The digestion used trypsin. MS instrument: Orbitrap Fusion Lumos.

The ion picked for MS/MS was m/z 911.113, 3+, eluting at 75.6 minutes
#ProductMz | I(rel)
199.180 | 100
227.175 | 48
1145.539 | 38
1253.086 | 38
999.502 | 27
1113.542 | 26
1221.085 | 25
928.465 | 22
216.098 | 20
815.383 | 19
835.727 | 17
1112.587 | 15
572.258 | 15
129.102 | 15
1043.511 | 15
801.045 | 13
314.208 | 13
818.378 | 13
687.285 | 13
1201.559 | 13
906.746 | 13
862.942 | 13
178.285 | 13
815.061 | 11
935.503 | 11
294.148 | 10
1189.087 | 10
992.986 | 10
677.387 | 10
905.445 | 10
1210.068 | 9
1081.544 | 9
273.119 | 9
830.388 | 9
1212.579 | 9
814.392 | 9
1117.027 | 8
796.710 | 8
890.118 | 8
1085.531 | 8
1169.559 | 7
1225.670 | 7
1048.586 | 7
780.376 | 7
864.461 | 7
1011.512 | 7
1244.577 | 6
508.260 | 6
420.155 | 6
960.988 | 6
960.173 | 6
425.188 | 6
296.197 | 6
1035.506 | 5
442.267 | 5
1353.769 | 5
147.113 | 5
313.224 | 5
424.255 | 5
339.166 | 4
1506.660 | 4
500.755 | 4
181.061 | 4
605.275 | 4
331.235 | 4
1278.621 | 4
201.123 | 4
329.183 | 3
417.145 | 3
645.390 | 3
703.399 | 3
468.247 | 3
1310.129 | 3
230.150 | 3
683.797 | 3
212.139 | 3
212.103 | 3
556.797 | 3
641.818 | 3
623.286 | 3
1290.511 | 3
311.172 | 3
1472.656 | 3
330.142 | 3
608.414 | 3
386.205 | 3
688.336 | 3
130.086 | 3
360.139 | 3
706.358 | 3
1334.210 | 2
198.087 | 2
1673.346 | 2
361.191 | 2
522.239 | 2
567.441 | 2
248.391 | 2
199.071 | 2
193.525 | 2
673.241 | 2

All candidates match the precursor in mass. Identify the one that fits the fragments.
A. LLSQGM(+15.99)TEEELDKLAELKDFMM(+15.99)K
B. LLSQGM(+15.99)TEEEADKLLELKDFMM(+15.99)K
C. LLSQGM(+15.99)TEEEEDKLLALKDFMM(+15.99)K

C
The matched b and y ions number 15 for A, 15 for B and 22 for C.

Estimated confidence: 95%
Fragment ions:
- y(1)-18, 129.10
- y(1)-17, 130.09
- y(1), 147.11
- int(SQ-18), 198.09
- a(2), 199.18
- int(LS), 201.12
- int(SQ), 216.10
- b(2), 227.18
- y(2)-64, 230.15
- int(SQG), 273.12
- y(2), 294.15
- b(3)-18, 296.20
- int(LSQ-18), 311.17
- int(ALK), 313.22
- b(3), 314.21
- int(LSQ), 329.18
- int(TEE), 360.14
- y(3)-64, 361.19
- int(LSQG), 386.21
- int(SQGM(+15.99)), 420.16
- b(4)-18, 424.26
- y(3), 425.19
- b(4), 442.27
- y(4)-64, 508.26
- int(KDFM), 522.24
- y(9)^2, 556.80
- y(4), 572.26
- y(5)-64, 623.29
- y(11)-64^2, 645.39
- y(11)^2, 677.39
- y(5), 687.29
- y(6), 815.38
- y(21)^3, 835.73
- y(7)-64, 864.46
- p-17^3, 905.45
- y(7), 928.47
- y(8)-64, 935.50
- y(16)-64^2, 960.99
- y(16)^2, 992.99
- y(8), 999.50
- y(17)-64^2, 1011.51
- y(17)^2, 1043.51
- y(9)-64, 1048.59
- y(9), 1112.59
- y(19)-64^2, 1113.54
- y(18)^2, 1117.03
- y(19)^2, 1145.54
- y(21)-64^2, 1221.09
- y(10), 1225.67
- y(21)-17^2, 1244.58
- y(21)^2, 1253.09
- y(11), 1353.77
- b(13), 1506.66